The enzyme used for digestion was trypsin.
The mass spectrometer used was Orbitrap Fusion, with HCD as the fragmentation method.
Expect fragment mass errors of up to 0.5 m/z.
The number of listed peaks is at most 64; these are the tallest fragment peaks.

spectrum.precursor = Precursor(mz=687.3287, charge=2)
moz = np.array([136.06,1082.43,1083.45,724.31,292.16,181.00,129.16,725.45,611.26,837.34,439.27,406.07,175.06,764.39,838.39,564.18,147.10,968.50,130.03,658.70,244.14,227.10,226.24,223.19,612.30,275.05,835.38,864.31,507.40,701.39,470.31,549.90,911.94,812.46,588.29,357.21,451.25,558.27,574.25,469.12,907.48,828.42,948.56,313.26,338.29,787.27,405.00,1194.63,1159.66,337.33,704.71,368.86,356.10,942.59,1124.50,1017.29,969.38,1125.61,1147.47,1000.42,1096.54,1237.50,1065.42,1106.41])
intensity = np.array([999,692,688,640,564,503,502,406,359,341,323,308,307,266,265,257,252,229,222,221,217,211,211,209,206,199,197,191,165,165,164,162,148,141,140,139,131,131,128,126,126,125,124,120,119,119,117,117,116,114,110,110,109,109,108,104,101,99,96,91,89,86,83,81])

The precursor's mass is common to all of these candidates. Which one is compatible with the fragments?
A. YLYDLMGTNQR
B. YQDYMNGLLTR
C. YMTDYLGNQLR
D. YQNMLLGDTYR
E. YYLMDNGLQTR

Choice D (YQNMLLGDTYR).

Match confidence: 99%
Marked peaks: y1 at 175.06, y2 at 338.29, y3 at 439.27, y5 at 611.26, y6 at 724.31, y7 at 837.34, y8 at 968.50, y9 at 1082.43, b2 at 292.16, b3 at 406.07, y9-17 at 1065.42, b2-17 at 275.05, y8 isotope at 969.38